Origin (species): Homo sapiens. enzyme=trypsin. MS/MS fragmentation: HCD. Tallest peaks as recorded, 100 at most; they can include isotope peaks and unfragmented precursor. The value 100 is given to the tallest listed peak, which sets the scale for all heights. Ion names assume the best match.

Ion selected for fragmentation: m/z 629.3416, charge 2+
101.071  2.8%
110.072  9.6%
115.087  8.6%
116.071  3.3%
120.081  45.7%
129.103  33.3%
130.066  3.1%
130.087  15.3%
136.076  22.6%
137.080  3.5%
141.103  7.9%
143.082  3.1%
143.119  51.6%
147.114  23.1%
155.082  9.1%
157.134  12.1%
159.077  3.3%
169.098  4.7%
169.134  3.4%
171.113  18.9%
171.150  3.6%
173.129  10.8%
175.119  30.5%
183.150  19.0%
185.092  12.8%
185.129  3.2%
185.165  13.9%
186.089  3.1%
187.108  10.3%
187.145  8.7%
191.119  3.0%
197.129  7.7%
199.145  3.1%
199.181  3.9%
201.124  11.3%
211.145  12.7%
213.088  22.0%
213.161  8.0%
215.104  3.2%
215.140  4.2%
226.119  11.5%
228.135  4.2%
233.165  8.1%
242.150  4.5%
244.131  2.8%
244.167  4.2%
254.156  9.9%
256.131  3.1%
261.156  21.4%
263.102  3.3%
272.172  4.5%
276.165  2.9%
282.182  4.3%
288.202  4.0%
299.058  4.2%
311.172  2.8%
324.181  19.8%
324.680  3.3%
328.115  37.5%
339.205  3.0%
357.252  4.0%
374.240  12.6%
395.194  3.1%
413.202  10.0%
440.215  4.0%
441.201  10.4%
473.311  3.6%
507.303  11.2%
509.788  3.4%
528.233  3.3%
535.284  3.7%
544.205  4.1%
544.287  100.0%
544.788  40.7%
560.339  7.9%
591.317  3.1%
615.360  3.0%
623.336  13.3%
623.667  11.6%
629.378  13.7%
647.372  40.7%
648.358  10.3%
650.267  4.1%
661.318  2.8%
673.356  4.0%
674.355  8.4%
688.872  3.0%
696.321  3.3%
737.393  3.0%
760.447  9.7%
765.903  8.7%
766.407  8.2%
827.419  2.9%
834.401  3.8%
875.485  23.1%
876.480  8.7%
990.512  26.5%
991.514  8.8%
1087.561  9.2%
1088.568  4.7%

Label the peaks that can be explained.
129.103 is y1-H2O+, 130.087 is y1-NH3+, 143.119 is a2+, 147.114 is y1+, 171.113 is b2+, 244.131 is y2-NH3+, 261.156 is y2+, 328.115 is internal-PDN(+0.98), 374.240 is y3+, 441.201 is internal-LPDN(+0.98), 473.311 is y4+, 528.233 is internal-PDN(+0.98)IS, 535.284 is y10-H2O++, 544.287 is y10++, 544.788 is y10++ M+1, 560.339 is y5+, 647.372 is y6+, 760.447 is y7+, 875.485 is y8+, 990.512 is y9+, 991.514 is y9+ M+1, 1087.561 is y10+, 1088.568 is y10+ M+1

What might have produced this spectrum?
GLPDN(+0.98)ISSVLNK
Match confidence: 99%

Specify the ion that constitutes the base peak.
Peak m/z 544.287 -> y10++: the last 10 residues (PDNISSVLNK), charge 2+.

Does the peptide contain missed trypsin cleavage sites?
No.